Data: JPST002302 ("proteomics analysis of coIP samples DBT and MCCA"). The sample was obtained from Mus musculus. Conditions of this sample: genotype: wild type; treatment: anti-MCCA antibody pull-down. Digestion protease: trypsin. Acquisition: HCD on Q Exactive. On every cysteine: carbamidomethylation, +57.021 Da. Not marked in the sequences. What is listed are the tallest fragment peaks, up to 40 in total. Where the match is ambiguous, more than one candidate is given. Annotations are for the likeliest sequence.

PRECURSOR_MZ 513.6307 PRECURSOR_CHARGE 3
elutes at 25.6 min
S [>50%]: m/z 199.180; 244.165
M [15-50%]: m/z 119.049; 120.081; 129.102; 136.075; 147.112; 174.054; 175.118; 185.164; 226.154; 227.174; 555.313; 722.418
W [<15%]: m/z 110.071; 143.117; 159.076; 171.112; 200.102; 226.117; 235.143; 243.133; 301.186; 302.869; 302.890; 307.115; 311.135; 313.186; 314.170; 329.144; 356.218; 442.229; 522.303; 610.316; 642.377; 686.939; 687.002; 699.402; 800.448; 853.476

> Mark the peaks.
y1 +K 147.112; y2 +P 244.165; y6 642.377; y7 +G 699.402; y8 +T 800.448; b2 +LL 227.174; b3 +E 356.218; b5 +AQ 555.313; y1-H2O 129.102; y2-H2O 226.154; y9-H2O 853.476; a2 199.180; int. GI-CO 143.117; int. TG 159.076; int. GI 171.112; int. AQ 200.102; int. LE 243.133; int. EAQ-H2O 311.135; int. AQI 313.186; int. LEA 314.170; int. EAQ 329.144; int. LEAQ 442.229

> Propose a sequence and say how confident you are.
1) LLEAQIATGGIIDPK	99%

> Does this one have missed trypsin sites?
No.

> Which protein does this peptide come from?
Desmoplakin (Dsp, E9Q557), residues 2379 to 2393.

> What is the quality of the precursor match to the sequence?
Theoretical m/z 513.6311; mass error -0.8 ppm.